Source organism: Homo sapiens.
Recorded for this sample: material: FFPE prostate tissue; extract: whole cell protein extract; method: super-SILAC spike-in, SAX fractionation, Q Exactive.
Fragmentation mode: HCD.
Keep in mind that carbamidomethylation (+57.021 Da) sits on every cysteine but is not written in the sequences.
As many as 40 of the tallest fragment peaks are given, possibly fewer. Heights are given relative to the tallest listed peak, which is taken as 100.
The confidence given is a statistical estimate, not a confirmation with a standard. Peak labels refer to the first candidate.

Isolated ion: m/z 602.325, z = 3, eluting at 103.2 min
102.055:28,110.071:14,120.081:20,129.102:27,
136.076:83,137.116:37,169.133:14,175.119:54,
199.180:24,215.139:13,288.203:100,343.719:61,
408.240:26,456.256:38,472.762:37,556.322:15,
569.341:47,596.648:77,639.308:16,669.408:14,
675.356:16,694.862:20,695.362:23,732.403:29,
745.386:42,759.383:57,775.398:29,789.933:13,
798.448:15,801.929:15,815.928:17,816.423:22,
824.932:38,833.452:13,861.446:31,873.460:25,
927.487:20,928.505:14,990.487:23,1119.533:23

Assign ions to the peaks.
{"y2": 288.203, "immonium Y": 136.076, "p-NH3^3+": 596.648, "y5^2+": 343.719, "b12^2+": 759.383, "y1": 175.119, "b5": 569.341, "y13^2+": 824.932, "b4": 456.256, "y7^2+": 472.762, "b7": 861.446, "y12^2+": 775.398, "b6": 732.403, "immonium E": 102.055, "y6^2+": 408.240, "b9": 1119.533, "b11^2+ isotope": 695.362, "b8": 990.487, "y13-NH3^2+": 816.423, "b11^2+": 694.862, "b2-NH3^2+": 120.081, "y7-NH3": 927.487, "b13^2+": 815.928, "y10^2+": 675.356, "y4-NH3": 556.322, "y6-NH3": 798.448, "y5-NH3": 669.408, "a7": 833.452}

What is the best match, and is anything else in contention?
RVAELYEEELRELR, probability 99%

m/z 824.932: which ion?
The peak at m/z 824.932 belongs to y13^2+, i.e. the last 13 residues (VAELYEEELRELR), charge 2+.

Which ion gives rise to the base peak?
What appears at m/z 288.203 is y2, namely the last 2 residues (LR), charge 1+.

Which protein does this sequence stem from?
Desmin (DES, P17661), residues 150 to 163.